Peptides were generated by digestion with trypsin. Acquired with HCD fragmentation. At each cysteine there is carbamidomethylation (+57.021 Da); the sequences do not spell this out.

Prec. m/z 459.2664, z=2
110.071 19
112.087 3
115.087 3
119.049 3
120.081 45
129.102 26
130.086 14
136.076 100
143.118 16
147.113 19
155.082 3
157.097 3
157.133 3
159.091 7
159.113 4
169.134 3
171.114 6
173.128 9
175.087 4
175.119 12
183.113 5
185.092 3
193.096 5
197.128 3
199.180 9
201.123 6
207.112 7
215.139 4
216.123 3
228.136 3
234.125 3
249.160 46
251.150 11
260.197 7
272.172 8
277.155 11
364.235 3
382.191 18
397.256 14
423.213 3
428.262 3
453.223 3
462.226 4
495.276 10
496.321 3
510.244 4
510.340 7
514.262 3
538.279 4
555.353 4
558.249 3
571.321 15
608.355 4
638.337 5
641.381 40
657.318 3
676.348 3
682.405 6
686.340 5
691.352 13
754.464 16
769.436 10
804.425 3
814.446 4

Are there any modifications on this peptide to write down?
Modifications to report: none.

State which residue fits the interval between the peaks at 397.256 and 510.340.
Observed 113.084, residue mass 113.084, matched to leucine or isoleucine (L/I).

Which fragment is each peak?
147.113 = y1 +K, 260.197 = y2 +L, 397.256 = y3 +H, 510.340 = y4 +I, 641.381 = y5 +M, 754.464 = y6 +L, 277.155 = b2 +YL, 129.102 = y1-H2O, 130.086 = y1-NH3, 249.160 = a2, 251.150 = int. IH, 364.235 = int. IHL, 382.191 = int. MIH, 495.276 = int. LMIH, 110.071 = H immonium, 136.076 = Y immonium

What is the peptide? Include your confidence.
YLMIHLK - secure, 99%